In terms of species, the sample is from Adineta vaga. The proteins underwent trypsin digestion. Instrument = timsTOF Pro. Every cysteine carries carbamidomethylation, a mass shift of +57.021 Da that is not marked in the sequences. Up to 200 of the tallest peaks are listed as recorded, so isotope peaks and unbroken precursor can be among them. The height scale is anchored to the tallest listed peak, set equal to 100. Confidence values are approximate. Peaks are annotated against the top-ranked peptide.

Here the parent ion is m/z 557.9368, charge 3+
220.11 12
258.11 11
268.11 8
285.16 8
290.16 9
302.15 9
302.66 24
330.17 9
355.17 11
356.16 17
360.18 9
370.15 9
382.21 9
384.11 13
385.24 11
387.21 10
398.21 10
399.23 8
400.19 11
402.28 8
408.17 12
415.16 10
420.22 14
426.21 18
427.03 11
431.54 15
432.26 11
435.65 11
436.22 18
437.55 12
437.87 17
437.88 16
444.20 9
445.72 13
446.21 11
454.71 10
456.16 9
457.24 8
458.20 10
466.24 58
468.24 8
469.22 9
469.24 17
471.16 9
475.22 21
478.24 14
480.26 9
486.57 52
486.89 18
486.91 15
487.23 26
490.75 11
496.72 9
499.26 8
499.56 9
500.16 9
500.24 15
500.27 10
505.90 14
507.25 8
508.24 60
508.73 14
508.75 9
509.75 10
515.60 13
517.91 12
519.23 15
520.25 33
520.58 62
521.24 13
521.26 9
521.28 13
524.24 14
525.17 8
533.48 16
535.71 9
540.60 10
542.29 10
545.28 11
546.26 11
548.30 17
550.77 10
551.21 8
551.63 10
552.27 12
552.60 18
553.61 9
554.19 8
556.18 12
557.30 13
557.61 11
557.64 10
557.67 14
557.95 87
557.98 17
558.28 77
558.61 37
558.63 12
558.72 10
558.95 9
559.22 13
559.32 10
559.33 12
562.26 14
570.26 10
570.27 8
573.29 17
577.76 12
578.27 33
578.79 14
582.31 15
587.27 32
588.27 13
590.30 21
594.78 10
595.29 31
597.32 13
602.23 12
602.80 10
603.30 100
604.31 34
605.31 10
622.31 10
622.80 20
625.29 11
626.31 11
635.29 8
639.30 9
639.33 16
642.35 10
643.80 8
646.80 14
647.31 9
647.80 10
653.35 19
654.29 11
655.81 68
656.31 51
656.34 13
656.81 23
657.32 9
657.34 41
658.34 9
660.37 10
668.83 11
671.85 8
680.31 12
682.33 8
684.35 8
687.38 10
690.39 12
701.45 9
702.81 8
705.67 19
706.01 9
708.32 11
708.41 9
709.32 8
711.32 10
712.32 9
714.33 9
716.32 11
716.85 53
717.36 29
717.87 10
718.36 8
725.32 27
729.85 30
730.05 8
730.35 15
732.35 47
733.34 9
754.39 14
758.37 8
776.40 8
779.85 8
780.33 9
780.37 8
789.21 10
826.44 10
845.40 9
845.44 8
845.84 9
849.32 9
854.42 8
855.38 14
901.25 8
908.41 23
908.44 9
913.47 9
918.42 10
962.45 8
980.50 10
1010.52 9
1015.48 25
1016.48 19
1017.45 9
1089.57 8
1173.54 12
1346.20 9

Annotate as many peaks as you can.
466.24 y3
603.30 y4
302.15 y4++
732.35 y5
918.42 y6
1015.48 y7
508.24 y7++
1173.54 y9
587.27 y9++
655.81 y10++
486.57 y11+++
779.85 y12++
520.25 y12+++
657.34 b6
754.39 b7
714.33 y5-H2O
578.27 y9-H2O++
646.80 y10-H2O++
639.33 b6-H2O
594.78 b10-H2O++
552.27 parent-NH3+++
552.60 parent-NH3+++ isotope
604.31 y4 isotope
605.31 y4 2nd isotope
647.31 y10-H2O++ isotope
647.80 y10-H2O++ 2nd isotope
656.31 y10++ isotope
656.81 y10++ 2nd isotope
1016.48 y7 isotope

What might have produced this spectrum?
- LTFHGTPWEHYQR (99%)